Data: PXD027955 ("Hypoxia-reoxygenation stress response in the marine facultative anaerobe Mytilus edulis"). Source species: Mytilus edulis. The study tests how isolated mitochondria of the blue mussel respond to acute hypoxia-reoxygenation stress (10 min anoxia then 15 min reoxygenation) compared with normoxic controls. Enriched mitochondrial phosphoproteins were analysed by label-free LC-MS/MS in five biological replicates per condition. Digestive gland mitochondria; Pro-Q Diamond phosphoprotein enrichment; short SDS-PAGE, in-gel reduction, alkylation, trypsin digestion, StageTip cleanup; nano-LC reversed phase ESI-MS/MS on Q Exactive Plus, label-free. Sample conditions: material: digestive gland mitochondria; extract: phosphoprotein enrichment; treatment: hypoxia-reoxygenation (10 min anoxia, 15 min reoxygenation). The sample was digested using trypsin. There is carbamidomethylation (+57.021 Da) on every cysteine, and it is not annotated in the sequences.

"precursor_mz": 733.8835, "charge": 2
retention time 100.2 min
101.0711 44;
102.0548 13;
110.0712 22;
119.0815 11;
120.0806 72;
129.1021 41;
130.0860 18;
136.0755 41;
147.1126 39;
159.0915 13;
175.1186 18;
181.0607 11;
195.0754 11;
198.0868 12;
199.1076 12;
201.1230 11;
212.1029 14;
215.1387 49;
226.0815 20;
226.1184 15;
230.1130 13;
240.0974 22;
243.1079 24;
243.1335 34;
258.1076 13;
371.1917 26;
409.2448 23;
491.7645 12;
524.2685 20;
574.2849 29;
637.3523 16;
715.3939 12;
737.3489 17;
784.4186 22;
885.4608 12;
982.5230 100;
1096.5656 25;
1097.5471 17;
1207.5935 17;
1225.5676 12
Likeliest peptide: IEQNPTFLDYVK - 99%
Mods: none
Molecular formula: C68H103N15O21
Monoisotopic mass: 1465.7453 Da
Precursor error: +4.9 ppm
Matched intensity: 79%
Protein: Nicotinic receptor-associated protein 1,Protein BONZAI 1,Copine-E,Copine-5,Protein BONZAI 2,Copine-8,Copine-1,Copine-2,Copine-A,Copine-4,Copine-B,Cop ine-9,Copine-7,Copine-6,Copine-3 (MEDL_12388, A0A8S3QL98)
Location: 422-433
Neutral mass: 1465.752 Da
Residues whose order the peaks leave open: I1-E2, P5-T6, Y10-V11
Labelled peaks:
- y8, 982.5230
- imm(F), 120.0806
- a2, 215.1387
- imm(Q), 101.0711
- y1-H2O, 129.1021
- imm(Y), 136.0755
- y1, 147.1126
- b2, 243.1335
- internal-PTFLD, 574.2849
- b3, 371.1917
- y9, 1096.5656
- internal-QN, 243.1079
- y3, 409.2448
- internal-EQ-H2O, 240.0974
- y6, 784.4186
- y4, 524.2685
- y1-NH3, 130.0860
- internal-PTFLDY, 737.3489
- y10-NH3, 1207.5935
- y5, 637.3523
- internal-NP, 212.1029
- internal-EQ-CO, 230.1130
- imm(E), 102.0548
- internal-EQ, 258.1076
- y8++, 491.7645
- internal-PT, 199.1076